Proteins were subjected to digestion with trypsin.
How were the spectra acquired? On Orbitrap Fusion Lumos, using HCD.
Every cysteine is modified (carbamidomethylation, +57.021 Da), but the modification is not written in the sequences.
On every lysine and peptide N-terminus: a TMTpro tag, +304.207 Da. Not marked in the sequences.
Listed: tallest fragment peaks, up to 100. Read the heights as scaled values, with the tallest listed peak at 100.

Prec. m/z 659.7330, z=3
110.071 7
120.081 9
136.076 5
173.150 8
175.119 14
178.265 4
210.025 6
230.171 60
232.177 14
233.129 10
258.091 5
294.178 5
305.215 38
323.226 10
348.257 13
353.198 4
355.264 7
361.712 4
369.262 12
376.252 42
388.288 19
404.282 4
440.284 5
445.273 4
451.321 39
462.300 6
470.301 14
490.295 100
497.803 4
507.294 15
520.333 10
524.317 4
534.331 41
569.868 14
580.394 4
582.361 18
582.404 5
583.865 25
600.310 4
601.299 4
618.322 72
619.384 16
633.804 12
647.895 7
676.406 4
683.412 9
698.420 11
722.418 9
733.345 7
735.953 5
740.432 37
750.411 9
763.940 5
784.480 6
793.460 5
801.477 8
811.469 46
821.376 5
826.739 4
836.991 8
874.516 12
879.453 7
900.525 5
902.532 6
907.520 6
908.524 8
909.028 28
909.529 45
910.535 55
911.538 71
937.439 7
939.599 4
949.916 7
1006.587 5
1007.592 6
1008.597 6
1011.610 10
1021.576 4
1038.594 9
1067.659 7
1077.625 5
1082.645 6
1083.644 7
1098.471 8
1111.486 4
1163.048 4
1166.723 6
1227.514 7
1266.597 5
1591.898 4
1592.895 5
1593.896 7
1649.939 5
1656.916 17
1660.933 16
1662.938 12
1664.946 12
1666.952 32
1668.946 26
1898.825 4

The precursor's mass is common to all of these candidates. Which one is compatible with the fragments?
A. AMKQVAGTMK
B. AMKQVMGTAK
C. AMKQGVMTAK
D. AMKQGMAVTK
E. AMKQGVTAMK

A, which is AMKQVAGTMK. Matches (b and y ions) = 21 for A, 15 for B, 12 for C, 12 for D and 14 for E.

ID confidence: near certain
Assigned peaks: y_6 = 910.535; y_5 = 811.469; b_1 = 376.252; b_4^2 = 534.331; y_1 = 451.321; cleaved tag = 305.215; y_4 = 740.432; b_5^2 = 583.865; y_2 = 582.361; b_6^2 = 619.384; b_2 = 507.294; b_3^2 = 470.301; a_1 = 348.257; b_8^2 = 698.420; y_7 = 1038.594; y_3 = 683.412; y_4-H2O = 722.418; y_9^2 = 801.477; b_7^2 = 647.895; b_4 = 1067.659; b_5 = 1166.723; y_8^2 = 735.953; y_5-H2O = 793.460; b_9^2 = 763.940; b_3 = 939.599; y_4-H2O^2 = 361.712; y_7-NH3 = 1021.576
Probable co-eluting peptide: ANPYECGFDPTSSAR/3 at m/z 659.31, with y_1 = 175.119; b_2 = 490.295; y_6 = 618.322; y_7 = 733.345; b_4 = 750.411; b_5 = 879.453; y_9 = 937.439